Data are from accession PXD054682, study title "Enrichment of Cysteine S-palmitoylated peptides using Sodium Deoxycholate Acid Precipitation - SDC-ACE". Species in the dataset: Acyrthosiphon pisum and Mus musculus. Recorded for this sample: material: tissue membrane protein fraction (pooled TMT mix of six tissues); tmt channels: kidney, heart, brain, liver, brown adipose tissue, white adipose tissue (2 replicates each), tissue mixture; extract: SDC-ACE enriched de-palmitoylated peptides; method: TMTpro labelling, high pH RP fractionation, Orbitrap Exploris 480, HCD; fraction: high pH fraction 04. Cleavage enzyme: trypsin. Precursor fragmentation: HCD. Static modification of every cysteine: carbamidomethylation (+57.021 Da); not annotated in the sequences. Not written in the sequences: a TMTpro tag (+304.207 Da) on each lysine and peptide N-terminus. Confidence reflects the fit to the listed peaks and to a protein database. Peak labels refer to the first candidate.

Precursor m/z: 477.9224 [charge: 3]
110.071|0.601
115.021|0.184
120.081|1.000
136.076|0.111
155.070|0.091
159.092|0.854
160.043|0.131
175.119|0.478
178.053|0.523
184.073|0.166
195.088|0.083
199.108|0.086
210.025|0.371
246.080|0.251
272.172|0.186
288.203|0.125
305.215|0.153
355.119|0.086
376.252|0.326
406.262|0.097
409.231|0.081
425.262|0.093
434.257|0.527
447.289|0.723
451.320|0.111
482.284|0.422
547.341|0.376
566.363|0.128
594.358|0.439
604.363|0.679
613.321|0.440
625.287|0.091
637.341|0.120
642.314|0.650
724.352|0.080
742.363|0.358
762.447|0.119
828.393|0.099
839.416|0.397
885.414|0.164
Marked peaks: 110.071 (Imm-H), 159.092 (Imm-W), 175.119 (y1), 195.088 (internal-GH), 288.203 (y2), 305.215 (whole tag), 355.119 (internal-CGH), 406.262 (a1), 425.262 (y3), 434.257 (b1), 482.284 (y4), 547.341 (b2), 604.363 (b3), 625.287 (y5-NH3), 642.314 (y5), 828.393 (y6), 885.414 (y7)
Putative IDs: {"ELGWCGHLR": "99%"}
Monoisotopic mass: 1430.7413 Da
Mass error: +2.8 ppm
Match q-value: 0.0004
Species: Mus musculus
Observed mass: 1430.745 Da
Order not fixed by the main ion series: none